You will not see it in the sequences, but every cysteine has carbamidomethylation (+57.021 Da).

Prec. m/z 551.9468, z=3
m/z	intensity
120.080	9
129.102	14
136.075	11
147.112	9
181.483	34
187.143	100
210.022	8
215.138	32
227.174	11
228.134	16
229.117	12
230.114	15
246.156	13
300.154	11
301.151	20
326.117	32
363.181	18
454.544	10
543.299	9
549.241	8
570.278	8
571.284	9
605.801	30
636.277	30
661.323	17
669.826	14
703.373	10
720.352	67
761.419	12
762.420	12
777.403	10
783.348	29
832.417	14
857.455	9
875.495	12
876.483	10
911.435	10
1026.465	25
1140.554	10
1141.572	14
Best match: TLTQAIDKFSADGMR
Confidence: near certain
Mods: none
Molecular formula: C70H116N20O24S
Calculated monoisotopic mass: 1652.8192 Da
Mass error: -0.4 ppm
Intensity explained: 59%
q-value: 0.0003
Source protein: Leucine--tRNA ligase, cytoplasmic (LARS1, Q9P2J5)
Location: 726-740
Species: Homo sapiens
Residues whose order the peaks leave open: T1-L2, A11-D12, G13-R15
Ions assigned: a(2) at 187.14, y(13)^2+ at 720.35, b(2) at 215.14, y(11)^2+ at 605.80, y(6) at 636.28, y(7) at 783.35, y(9) at 1026.47, int(TQA) at 301.15, y(3) at 363.18, int(TQ) at 230.11, y(12)^2+ at 669.83, int(ID) at 229.12, int(AID) at 300.15, y(8) at 911.44, immonium F at 120.08, y(10)^2+ at 570.28, y(5) at 549.24

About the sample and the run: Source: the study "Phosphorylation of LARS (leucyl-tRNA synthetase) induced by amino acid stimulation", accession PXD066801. Organism: Homo sapiens. Recorded for this sample: strain: HEK293T; material: cells; genotype: overexpression of FLAG-tagged LARS; extract: anti-FLAG affinity purification, in-gel digest of LARS band. Proteins were cut into peptides with trypsin. Spectra from Orbitrap Eclipse.